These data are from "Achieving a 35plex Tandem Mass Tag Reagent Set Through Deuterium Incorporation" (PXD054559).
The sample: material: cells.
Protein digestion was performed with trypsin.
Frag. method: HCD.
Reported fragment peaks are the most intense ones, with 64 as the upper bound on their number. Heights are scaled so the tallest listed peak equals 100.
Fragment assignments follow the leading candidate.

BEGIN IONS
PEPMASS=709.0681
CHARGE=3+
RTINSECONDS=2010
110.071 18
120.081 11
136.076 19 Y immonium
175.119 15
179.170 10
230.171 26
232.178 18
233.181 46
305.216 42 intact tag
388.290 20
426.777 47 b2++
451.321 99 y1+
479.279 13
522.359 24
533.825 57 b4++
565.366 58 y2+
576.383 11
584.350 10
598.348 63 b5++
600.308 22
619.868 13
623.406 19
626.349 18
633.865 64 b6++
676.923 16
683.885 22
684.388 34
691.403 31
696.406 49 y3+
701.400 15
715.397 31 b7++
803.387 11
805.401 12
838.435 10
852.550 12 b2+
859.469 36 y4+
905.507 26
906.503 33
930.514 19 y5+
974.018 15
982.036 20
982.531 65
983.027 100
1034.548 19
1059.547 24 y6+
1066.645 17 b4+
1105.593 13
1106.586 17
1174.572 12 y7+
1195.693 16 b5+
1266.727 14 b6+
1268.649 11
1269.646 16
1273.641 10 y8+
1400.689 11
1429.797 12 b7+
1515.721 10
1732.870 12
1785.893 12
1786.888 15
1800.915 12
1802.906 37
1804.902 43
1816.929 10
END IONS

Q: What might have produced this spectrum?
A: [+304.2071]-K[+304.2071]DVDEAYMNK[+304.2071]
ID confidence: 0.99
Close rivals: none

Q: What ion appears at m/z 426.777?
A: The peak at m/z 426.777 is assigned to b2++, which represents the first 2 residues (KD), charge 2+.

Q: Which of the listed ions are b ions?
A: b2, b4, b5, b6 and b7.

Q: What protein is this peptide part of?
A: Keratin, type II cytoskeletal 8 (KRT8, P05787), residues 198 to 207.